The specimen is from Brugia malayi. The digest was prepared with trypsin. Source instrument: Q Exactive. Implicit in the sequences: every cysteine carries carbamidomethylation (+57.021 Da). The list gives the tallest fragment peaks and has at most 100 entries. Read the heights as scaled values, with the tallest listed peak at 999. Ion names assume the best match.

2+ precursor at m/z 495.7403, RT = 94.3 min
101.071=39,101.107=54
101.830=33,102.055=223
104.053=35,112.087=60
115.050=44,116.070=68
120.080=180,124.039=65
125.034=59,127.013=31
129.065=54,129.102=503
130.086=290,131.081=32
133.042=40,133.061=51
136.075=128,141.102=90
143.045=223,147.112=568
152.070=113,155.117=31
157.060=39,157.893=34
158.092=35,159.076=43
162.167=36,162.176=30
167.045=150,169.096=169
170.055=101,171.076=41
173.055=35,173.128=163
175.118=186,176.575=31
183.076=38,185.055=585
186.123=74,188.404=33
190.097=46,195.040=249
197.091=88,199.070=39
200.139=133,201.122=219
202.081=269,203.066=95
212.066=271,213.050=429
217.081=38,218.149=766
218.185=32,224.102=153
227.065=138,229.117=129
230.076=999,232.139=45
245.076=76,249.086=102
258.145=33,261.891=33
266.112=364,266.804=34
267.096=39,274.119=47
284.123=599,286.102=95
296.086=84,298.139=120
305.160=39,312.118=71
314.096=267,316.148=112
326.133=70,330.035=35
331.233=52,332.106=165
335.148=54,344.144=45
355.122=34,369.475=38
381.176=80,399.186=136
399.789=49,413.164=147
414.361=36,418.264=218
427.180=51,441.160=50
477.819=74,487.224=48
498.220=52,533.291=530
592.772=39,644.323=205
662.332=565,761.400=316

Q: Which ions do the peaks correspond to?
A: 147.112 is y1, 218.149 is y2, 331.233 is y3, 418.264 is y4, 533.291 is y5, 662.332 is y6, 761.400 is y7, 230.076 is b2, 129.102 is y1-H2O, 130.086 is y1-NH3, 200.139 is y2-H2O, 201.122 is y2-NH3, 258.145 is y5-H2O^2, 644.323 is y6-H2O, 212.066 is b2-H2O, 213.050 is b2-NH3, 312.118 is b3-NH3, 441.160 is b4-NH3, 202.081 is a2, 487.224 is parent-NH3^2, 185.055 is int DS-H2O, 203.066 is int DS, 217.081 is int ED-CO, 227.065 is int ED-H2O, 229.117 is int VE, 245.076 is int ED, 298.139 is int DSI-H2O, 314.096 is int EDS-H2O, 316.148 is int DSI, 326.133 is int VED-H2O, 332.106 is int EDS, 344.144 is int VED, 101.107 is K immonium, 102.055 is E immonium

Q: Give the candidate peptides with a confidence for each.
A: DNVEDSIAK
Probability correct: 0.99

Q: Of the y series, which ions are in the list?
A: y1, y2, y3, y4, y5, y6 and y7.